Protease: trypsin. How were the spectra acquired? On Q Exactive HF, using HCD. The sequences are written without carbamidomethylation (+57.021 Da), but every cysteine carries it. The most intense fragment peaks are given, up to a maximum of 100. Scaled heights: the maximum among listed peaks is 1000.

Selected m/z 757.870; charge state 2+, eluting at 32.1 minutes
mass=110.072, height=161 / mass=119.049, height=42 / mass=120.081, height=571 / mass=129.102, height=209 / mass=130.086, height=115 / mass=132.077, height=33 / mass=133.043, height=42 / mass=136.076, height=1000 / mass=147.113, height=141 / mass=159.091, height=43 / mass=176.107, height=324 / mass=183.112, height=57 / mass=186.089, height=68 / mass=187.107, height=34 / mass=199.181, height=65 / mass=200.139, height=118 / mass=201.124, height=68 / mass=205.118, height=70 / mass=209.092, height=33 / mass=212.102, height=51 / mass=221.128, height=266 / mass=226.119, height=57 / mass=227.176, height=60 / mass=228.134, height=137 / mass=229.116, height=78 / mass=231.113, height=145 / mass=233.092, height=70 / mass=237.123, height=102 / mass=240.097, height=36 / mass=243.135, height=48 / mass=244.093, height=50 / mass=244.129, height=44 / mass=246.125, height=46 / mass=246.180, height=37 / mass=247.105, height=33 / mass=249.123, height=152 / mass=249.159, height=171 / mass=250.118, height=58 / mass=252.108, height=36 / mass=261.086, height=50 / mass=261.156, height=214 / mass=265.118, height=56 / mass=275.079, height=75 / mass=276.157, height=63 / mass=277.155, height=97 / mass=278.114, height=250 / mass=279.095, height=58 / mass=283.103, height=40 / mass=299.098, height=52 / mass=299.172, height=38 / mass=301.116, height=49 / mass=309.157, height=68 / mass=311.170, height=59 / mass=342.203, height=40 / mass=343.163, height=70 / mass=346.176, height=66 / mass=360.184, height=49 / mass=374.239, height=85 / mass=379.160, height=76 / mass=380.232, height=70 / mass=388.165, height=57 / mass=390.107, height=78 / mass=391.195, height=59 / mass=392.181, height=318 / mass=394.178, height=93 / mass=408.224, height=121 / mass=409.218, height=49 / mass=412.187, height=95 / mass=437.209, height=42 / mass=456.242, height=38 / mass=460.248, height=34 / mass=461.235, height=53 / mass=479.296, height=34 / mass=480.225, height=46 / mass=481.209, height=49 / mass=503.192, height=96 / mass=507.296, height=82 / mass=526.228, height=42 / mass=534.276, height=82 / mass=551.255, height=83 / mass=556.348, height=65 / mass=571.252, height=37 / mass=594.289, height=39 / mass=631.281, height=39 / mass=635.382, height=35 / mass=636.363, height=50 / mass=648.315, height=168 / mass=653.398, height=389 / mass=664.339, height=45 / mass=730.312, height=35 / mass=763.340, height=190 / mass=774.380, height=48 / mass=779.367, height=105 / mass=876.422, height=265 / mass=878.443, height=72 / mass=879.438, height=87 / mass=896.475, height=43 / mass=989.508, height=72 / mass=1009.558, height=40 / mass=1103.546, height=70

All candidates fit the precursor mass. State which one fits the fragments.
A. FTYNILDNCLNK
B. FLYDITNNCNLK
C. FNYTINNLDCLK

Option A: FTYNILDNCLNK. Matched b and y ion counts: 12 for A, 5 for B and 4 for C.

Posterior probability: 99%
Peak annotations: {"y1": 147.11, "y2": 261.16, "y3": 374.24, "y4": 534.28, "y5": 648.32, "y6": 763.34, "y7": 876.42, "y8": 989.51, "y9": 1103.55, "b2": 249.12, "b3": 412.19, "b4": 526.23, "y1-H2O": 129.10, "y1-NH3": 130.09, "y2-NH3": 244.13, "y5-NH3": 631.28, "b2-H2O": 231.11, "b3-H2O": 394.18, "a2": 221.13, "internal ILD": 342.20, "internal LDN": 343.16, "internal TYN": 379.16, "internal NCL": 388.17, "internal DNC": 390.11, "internal YNI": 391.20, "internal NILD": 456.24, "internal LDNC": 503.19, "F immonium": 120.08, "C(cam) immonium": 133.04, "Y immonium": 136.08}